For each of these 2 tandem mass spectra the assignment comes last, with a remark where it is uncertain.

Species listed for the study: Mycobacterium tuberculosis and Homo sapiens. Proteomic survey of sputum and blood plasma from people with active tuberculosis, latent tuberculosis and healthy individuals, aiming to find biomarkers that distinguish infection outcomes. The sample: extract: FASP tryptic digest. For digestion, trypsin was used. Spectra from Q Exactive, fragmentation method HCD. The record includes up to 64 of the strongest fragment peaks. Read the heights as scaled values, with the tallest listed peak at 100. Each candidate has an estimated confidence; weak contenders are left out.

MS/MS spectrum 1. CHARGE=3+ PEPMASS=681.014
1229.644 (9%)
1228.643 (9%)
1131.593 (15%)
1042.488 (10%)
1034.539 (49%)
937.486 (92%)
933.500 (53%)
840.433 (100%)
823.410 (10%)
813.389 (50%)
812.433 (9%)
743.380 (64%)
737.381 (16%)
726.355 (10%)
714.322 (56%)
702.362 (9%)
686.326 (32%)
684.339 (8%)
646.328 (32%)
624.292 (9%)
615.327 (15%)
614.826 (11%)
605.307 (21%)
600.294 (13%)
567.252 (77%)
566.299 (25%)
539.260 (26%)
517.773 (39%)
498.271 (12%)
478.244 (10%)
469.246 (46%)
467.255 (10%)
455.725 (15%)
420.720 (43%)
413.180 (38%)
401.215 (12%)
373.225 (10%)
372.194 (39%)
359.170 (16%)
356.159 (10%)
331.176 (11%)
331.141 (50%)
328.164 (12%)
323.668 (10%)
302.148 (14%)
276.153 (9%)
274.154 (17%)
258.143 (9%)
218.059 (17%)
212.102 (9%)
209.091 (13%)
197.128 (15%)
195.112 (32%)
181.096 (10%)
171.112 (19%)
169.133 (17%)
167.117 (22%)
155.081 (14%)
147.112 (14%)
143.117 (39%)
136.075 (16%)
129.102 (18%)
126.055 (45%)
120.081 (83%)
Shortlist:
- (cam)-IWRRSFDIPPPPMDEK (prob. 30%)
Peaks accounted for: 147.112 = y1; 276.153 = y2; 813.389 = y7; 455.725 = y8++; 171.112 = b1; 1131.593 = b8; 566.299 = b8++; 1228.643 = b9; 614.826 = b9++; 129.102 = y1-H2O; 258.143 = y2-H2O; 143.117 = a1; 120.081 = immonium F; 615.327 = b9++ 13C; 1229.644 = b9 13C

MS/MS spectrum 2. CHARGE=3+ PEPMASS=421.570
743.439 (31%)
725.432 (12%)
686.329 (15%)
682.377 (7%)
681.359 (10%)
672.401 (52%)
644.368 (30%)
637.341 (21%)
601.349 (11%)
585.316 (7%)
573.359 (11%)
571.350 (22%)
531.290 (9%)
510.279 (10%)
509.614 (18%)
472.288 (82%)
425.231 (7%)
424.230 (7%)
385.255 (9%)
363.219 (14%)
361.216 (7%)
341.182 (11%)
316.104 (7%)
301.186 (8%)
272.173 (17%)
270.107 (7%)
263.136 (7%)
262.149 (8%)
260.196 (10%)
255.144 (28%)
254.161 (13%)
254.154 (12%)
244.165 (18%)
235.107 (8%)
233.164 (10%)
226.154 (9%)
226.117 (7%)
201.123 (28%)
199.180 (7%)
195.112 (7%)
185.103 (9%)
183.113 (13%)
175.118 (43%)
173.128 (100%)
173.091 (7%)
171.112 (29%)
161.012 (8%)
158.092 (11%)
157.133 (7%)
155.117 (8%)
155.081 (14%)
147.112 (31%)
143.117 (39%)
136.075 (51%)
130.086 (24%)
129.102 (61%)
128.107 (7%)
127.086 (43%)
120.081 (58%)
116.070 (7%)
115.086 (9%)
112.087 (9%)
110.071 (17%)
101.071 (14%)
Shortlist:
- KDPFFRISPR (prob. 30%)
- LTVSSLQESGLK selected as M+1 (prob. 15%)
- LSLSSQLGSLEK selected as M+1 (prob. 10%)
The evidence is split between these peptides.
Peaks accounted for (top candidate): 175.118 = y1; 272.173 = y2; 472.288 = y4; 341.182 = b3; 158.092 = y1-NH3; 254.161 = y2-H2O; 255.144 = y2-NH3; 226.117 = b2-H2O; 112.087 = immonium R-NH3; 120.081 = immonium F